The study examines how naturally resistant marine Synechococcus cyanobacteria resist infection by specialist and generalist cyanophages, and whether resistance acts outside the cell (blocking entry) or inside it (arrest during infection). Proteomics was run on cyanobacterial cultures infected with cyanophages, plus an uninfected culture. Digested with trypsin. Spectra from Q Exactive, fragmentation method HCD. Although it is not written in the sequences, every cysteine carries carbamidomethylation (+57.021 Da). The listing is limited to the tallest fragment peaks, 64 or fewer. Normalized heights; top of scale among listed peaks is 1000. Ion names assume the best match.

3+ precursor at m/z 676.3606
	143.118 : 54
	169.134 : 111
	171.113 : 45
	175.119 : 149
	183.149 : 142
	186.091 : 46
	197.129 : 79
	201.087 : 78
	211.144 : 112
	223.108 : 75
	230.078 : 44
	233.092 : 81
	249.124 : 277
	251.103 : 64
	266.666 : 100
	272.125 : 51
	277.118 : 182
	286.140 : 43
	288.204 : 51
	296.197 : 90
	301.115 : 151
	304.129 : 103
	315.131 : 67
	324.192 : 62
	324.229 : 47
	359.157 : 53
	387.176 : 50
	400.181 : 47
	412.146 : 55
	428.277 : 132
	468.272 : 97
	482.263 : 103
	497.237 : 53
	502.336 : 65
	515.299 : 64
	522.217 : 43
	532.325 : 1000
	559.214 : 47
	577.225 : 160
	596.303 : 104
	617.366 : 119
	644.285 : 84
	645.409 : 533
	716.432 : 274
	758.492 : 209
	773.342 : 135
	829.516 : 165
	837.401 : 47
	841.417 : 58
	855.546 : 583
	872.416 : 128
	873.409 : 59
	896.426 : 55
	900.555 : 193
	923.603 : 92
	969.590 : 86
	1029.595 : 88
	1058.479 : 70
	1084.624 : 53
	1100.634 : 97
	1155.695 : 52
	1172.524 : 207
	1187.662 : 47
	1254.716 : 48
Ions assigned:
143.118 int VA-CO
169.134 int PV-CO
171.113 int VA
175.119 y1
183.149 int PI-CO
197.129 int PV
211.144 int PI
230.078 int DN
249.124 a2
266.666 y4^2
277.118 b2
286.140 int VAD
288.204 y2
296.197 int PVV
301.115 int N[Deamidated]GQ
324.229 int PII
400.181 int VADN
428.277 y7^2
482.263 int PVVAD
515.299 y4-NH3
532.325 y4
559.214 b5-H2O
577.225 b5
596.303 int PVVADN
645.409 y5
758.492 y6
773.342 b7
855.546 y7
872.416 b8
969.590 y8
1058.479 b10
1084.624 y9
1172.524 b11
1254.716 y11
Best match: FEN[Deamidated]GQPVVADNPIIPFIR
Assignment confidence: 95%
Mods: deamidation on N3; Monoisotopic mass: 2026.0524 Da; Precursor error: +3.7 ppm; Precursor neutral mass: 2026.060 Da